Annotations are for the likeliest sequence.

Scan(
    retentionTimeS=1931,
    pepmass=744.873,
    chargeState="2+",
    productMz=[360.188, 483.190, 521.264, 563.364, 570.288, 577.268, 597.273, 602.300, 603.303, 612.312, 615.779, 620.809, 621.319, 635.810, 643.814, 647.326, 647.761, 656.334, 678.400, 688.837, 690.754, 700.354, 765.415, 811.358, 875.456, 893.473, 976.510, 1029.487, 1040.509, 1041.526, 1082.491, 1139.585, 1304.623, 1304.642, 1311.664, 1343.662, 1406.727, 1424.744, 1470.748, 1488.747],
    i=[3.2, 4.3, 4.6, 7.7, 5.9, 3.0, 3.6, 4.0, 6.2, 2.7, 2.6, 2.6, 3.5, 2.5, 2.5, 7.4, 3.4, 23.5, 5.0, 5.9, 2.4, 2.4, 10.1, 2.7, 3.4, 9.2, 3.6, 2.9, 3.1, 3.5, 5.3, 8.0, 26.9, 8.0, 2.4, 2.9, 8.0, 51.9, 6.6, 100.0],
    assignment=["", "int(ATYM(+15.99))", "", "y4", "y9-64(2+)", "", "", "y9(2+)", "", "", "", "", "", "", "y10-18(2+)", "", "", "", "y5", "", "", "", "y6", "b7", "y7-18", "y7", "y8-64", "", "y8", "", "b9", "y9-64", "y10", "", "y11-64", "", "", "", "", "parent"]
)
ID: IATYM(+15.99)QSDRFLK
Match probability: 0.99
Alternatives: none
Calculated monoisotopic mass: 1487.7443 Da
Cleavages seen: 8 of 11
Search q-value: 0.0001
From protein: Glutathione S-transferase (GSTM3, Q2KIV8)
Species: Bos taurus

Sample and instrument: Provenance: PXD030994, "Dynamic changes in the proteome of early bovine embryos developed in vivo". Source species: Bos taurus. The protein sample was treated with trypsin for digestion. Measurements were performed with timsTOF Pro as the instrument.